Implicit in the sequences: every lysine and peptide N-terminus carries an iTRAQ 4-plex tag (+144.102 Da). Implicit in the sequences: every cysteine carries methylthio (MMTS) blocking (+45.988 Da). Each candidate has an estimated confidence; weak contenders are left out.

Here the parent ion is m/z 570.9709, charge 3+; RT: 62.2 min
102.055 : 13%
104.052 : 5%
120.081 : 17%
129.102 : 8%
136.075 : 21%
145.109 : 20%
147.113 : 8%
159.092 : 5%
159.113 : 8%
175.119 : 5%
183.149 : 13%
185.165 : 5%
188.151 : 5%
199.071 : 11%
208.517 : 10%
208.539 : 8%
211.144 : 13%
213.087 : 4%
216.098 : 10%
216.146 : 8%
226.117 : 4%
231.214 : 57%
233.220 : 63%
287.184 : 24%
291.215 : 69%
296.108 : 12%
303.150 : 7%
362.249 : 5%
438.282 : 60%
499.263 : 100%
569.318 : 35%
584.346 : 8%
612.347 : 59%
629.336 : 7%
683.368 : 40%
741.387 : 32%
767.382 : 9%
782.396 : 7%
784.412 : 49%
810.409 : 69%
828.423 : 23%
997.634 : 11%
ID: AAPDLESVTNMFK
P(correct): 99%
Could also be: -
Observed mass: 1709.891 Da; Order not fixed by the main ion series: P3-D4
What each peak is: 499.263 -> b4; 810.409 -> b7-H2O; 291.215 -> y1; 438.282 -> y2; 612.347 -> b5; 784.412 -> y5; 683.368 -> y4; 569.318 -> y3; 741.387 -> b6; 287.184 -> b2; 828.423 -> b7; 145.109 -> intact tag; 120.081 -> immonium F; 102.055 -> immonium E; 216.098 -> internal-TN; 767.382 -> y5-NH3; 216.146 -> b1; 104.052 -> immonium M; 188.151 -> a1; 213.087 -> internal-PD

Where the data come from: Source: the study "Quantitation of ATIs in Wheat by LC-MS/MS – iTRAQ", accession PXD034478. Organisms in this study: Triticum aestivum and Triticum turgidum subsp. durum. Experimental condition: material: wholemeal flour (grain); extract: total extractable protein (50% 1-propanol, Tris-HCl, DTT), tryptic peptides; itraq mix: control cultivar (114, 116) and ATI-silenced line (115, 117). The peptides come from proteins digested with trypsin. Which instrument? Q Exactive HF.